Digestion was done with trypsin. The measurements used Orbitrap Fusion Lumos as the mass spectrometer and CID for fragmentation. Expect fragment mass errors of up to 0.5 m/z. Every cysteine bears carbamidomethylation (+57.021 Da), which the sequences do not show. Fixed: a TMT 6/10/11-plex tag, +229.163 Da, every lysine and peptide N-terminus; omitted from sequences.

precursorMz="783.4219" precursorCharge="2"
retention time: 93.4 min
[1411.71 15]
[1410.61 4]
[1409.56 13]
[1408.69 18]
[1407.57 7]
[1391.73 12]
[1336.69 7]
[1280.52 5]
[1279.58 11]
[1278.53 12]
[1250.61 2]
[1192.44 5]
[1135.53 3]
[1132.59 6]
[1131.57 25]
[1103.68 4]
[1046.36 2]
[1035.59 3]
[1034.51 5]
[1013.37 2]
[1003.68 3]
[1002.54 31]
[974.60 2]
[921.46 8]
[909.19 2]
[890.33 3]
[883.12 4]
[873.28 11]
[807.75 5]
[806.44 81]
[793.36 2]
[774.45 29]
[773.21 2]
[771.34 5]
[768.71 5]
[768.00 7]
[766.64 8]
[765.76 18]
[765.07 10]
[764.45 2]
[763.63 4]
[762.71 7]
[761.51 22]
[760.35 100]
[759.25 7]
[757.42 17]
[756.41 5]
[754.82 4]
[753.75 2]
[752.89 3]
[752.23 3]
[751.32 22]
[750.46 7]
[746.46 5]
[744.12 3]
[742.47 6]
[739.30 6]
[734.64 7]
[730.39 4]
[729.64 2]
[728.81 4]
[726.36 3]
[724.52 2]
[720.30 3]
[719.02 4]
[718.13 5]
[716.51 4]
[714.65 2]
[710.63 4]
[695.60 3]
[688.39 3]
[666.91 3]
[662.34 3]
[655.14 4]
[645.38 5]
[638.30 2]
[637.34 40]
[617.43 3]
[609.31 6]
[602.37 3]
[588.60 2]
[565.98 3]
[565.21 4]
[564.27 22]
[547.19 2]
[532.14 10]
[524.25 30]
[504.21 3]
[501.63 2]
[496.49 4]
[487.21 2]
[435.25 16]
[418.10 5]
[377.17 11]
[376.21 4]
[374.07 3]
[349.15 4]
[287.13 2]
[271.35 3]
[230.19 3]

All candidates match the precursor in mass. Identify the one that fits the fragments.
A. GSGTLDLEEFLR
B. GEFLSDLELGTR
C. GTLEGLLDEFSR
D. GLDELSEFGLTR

A: GSGTLDLEEFLR.

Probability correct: 99%
What each peak is: 435.25 y3 | 564.27 y4 | 806.44 y6 | 921.46 y7 | 1034.51 y8 | 1135.53 y9 | 1279.58 y11 | 287.13 b1 | 532.14 b4 | 645.38 b5 | 760.35 b6 | 1002.54 b8 | 1131.57 b9 | 1278.53 b10 | 1391.73 b11 | 504.21 a4 | 617.43 a5 | 1250.61 a10 | 774.45 p-H2O 2+ | 565.21 y4 iso1 | 761.51 b6 iso1 | 1003.68 b8 iso1 | 1035.59 y8 iso1 | 1132.59 b9 iso1 | 1280.52 y11 iso1